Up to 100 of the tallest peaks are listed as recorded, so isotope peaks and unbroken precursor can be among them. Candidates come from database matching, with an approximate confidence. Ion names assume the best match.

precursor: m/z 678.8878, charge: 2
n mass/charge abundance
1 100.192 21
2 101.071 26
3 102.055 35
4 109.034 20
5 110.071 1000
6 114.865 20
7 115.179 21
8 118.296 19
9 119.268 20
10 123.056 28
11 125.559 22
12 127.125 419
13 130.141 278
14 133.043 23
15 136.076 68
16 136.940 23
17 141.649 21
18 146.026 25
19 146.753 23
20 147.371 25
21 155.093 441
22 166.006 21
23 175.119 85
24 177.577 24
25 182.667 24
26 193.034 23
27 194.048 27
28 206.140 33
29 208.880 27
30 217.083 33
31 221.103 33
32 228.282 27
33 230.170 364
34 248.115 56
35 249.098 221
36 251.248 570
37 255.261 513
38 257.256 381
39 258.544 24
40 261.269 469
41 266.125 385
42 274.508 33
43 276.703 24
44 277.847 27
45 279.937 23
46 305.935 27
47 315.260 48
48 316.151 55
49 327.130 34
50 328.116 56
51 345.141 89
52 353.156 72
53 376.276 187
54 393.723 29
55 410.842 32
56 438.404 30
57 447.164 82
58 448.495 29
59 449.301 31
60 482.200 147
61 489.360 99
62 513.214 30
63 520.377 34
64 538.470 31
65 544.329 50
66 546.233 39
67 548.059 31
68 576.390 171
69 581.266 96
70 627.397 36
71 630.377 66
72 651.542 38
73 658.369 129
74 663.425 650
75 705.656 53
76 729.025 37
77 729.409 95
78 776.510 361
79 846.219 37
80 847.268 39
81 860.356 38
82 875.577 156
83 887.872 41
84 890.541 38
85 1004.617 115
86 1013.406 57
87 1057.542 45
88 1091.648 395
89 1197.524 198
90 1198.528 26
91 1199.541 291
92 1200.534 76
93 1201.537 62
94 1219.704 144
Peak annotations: [(376.276, "y1+"), (489.360, "y2+"), (576.390, "y3+"), (663.425, "y4+"), (776.510, "y5+"), (875.577, "y6+"), (1004.617, "y7+"), (1091.648, "y8+"), (1219.704, "y9+"), (266.125, "b2+"), (353.156, "b3+"), (482.200, "b4+"), (581.266, "b5+"), (248.115, "b2-H2O+"), (249.098, "b2-NH3+"), (217.083, "int SE"), (316.151, "int SEV"), (327.130, "int QSE-H2O"), (345.141, "int QSE"), (101.071, "immonium Q"), (102.055, "immonium E"), (110.071, "immonium H"), (230.170, "intact tag"), (127.125, "reporter ion"), (130.141, "reporter ion")]
Plausible peptides: {"HQSEVISSLK[+229.1629]": 0.99}
Modified residues: a TMT 6/10/11-plex tag on K10
Formula: C56[13C]4H102N15[15N]O19
Calculated monoisotopic mass: 1355.7612 Da
Mass error: -0.1 ppm
Share of listed intensity explained: 52%
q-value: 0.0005
From protein: Rootletin (MGAL_10B030738, A0A8B6DTX0)
Species: Mytilus galloprovincialis

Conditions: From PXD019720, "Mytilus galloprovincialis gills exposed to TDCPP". Taxon: Mytilus galloprovincialis. The protease used was trypsin. What were the spectra measured on? LTQ Orbitrap Elite.